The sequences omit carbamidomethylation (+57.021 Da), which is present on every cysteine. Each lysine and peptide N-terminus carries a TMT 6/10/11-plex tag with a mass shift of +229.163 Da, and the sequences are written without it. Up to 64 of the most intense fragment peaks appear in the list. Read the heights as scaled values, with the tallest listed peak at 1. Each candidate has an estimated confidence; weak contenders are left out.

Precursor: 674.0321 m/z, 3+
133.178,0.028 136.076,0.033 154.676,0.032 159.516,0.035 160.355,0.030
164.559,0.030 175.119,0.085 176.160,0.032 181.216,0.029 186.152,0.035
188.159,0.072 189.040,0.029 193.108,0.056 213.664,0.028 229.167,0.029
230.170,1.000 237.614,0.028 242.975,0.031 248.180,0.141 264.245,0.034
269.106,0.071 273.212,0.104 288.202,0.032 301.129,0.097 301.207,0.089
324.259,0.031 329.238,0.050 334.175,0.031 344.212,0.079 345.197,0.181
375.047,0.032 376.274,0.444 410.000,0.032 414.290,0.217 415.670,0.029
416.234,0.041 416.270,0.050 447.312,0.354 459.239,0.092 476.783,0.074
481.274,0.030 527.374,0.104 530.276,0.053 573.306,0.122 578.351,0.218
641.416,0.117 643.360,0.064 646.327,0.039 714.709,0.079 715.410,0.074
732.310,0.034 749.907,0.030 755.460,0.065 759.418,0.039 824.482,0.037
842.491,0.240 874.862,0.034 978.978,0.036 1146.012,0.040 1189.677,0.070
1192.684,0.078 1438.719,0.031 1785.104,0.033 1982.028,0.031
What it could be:
* ALLNNSHYYHMAK: confident
Molecular formula: C86[13C]8H144N22[15N]2O23S | Monoisotopic mass: 2019.0766 Da | Explained intensity: 55% | Backbone bonds with an ion: 10 of 12 | Measured neutral mass: 2019.074 Da | Order not shown by the fragments: H7-Y9
Labelled peaks: 136.076 is immonium Y, 230.170 is tag ion, 273.212 is a1, 301.207 is b1, 376.274 is y1, 414.290 is b2, 447.312 is y2, 481.274 is b7-H2O^2, 527.374 is b3, 578.351 is y3, 641.416 is b4, 715.410 is y4, 755.460 is b5, 824.482 is b6-H2O, 842.491 is b6

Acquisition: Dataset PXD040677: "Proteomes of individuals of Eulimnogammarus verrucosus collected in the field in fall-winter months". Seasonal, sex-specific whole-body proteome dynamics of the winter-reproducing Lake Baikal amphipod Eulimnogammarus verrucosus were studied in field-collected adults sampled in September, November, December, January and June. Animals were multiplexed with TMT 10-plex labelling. Recorded for this sample: organism: Eulimnogammarus verrucosus; material: whole body; setting: lake littoral, field collected. Enzymatic digestion was performed using trypsin. Mass spectrometer: Q Exactive HF. Multiply charged fragments may be listed at their singly charged m/z, since the data were charge-deconvoluted.